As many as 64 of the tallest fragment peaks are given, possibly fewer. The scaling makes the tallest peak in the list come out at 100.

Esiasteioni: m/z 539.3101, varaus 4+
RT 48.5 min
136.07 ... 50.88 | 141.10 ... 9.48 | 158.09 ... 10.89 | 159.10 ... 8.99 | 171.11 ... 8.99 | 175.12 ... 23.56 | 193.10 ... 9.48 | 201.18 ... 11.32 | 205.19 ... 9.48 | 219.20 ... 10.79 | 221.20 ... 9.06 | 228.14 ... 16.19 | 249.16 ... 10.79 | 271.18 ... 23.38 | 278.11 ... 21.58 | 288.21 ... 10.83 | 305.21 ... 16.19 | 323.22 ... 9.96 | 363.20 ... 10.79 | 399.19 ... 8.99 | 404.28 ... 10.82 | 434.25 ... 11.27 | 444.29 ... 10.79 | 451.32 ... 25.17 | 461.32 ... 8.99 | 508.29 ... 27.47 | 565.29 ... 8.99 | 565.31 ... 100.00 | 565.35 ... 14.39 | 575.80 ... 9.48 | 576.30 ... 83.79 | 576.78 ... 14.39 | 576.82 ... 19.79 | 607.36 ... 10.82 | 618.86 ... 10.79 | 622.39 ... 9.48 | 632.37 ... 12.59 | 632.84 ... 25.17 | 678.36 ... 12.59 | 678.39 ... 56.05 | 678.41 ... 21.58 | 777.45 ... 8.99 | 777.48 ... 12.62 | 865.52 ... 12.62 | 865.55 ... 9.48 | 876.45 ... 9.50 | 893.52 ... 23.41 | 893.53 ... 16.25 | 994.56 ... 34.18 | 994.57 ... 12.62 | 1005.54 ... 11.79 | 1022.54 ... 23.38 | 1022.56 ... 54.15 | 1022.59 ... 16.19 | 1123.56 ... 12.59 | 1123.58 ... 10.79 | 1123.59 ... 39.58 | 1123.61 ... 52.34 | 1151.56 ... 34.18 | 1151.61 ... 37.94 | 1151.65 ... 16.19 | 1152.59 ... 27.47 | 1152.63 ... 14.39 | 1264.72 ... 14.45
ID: [iTRAQ8plex]-RYPTAEEILVLGGYLR (secure)
Modifications: an iTRAQ 8-plex tag on the N-terminus
Molecular formula: C92[13C]7H160N25[15N]O27
Calculated monoisotopic mass: 2153.2151 Da
Precursor mass error: -1.8 ppm
Intensity explained: 53%
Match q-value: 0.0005
Protein: Protein phosphatase 1 regulatory subunit 18 (PPP1R18, A0ABI7ZZ63)
Taxon: Felis catus
Order not shown by the fragments: Y2-A5, L9-V10, G13-Y14
Annotated peaks: 565.31 -> y5, 576.30 -> b7^2, 678.39 -> y6, 1022.56 -> b6, 1123.61 -> a7, 136.07 -> Y immonium, 1151.61 -> b7, 994.56 -> a6, 508.29 -> y4, 632.84 -> b8^2, 175.12 -> y1, 893.52 -> b5, 271.18 -> y2-17, 278.11 -> internal-GGY, 228.14 -> internal-LGG, 305.21 -> tag ion, 865.52 -> a5, 1005.54 -> b6-17, 288.21 -> y2, 461.32 -> b1

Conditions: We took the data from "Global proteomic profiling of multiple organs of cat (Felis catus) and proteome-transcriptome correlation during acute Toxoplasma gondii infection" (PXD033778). The biological source of the sample is Felis catus. Sample conditions: time: 7 days post-infection. The proteins were cleaved with trypsin. The instrument used was TripleTOF 5600.